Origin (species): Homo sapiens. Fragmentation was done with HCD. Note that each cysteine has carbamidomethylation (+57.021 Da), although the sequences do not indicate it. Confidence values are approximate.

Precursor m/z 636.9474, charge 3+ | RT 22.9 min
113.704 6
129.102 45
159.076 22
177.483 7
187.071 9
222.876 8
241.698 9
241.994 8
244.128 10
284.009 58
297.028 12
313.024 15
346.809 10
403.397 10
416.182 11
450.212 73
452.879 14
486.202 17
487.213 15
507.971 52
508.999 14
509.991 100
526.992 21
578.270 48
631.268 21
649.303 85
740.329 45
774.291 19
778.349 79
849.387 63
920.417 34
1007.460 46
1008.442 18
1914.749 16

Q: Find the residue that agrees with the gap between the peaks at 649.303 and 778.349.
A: A difference of 129.046 is observed; it matches glutamate (E), residue mass 129.043.

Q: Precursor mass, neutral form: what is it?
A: 1907.820 Da, from (m/z − 1.00728) × 3.

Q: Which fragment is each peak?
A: [(450.21, "y(4)"), (578.27, "y(5)"), (649.30, "y(6)"), (778.35, "y(7)"), (849.39, "y(8)"), (920.42, "y(9)"), (1007.46, "y(10)"), (740.33, "y(15)^2+"), (187.07, "b(2)"), (487.21, "b(5)"), (774.29, "b(8)"), (486.20, "b(10)-18^2+"), (159.08, "a(2)"), (631.27, "precursor-17^3+"), (244.13, "DK internal")]

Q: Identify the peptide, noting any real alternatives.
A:
1. GEDKGDGDKSAAEAQGMSR, probability 99%